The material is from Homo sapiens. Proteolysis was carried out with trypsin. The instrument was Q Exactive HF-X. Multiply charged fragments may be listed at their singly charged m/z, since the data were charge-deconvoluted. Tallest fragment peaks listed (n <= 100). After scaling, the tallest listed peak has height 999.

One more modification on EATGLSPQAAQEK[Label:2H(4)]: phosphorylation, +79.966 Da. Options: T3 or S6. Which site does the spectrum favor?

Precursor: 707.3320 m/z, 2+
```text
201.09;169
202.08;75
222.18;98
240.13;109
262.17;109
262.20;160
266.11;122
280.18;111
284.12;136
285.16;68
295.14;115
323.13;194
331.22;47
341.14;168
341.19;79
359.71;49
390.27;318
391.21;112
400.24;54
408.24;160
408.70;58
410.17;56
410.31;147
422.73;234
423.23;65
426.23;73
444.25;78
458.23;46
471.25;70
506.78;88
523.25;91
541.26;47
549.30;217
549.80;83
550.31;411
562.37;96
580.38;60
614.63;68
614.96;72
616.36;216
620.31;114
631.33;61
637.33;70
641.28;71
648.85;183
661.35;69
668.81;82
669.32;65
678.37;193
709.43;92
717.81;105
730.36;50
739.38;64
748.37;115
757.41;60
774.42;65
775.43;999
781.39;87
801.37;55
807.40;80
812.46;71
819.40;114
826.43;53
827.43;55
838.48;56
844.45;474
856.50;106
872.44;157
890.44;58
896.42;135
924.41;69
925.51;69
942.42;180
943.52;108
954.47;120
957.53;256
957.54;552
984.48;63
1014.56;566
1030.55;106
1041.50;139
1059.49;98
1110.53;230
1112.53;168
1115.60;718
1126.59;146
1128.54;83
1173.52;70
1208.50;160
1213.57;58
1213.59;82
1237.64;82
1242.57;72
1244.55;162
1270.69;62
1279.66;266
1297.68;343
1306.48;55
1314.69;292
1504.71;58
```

S6 is the modified position, so the peptide reads EATGLS[Phospho]PQAAQEK[Label:2H(4)]. Checked against y8 at 942.42 and y10 at 1112.53: S6 fits, no fit for T3.

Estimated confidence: 99%
Explained peaks:
| m/z | ion |
|---|---|
| 201.09 | b2 |
| 262.17 | y2-18 |
| 280.18 | y2 |
| 284.12 | b3-18 |
| 341.14 | b4-18 |
| 391.21 | y3-17 |
| 408.24 | y3 |
| 422.73 | y8-98(2+) |
| 423.23 | y8-98(2+) M+1 |
| 541.26 | b6-98 |
| 550.31 | y5 |
| 661.35 | y6-17 |
| 678.37 | y6 |
| 757.41 | y7-18 |
| 775.43 | y7 |
| 844.45 | y8-98 |
| 924.41 | y8-18 |
| 942.42 | y8 |
| 957.53 | y9-98 |
| 1014.56 | y10-98 |
| 1112.53 | y10 |
| 1115.60 | y11-98 |
| 1213.57 | y11 |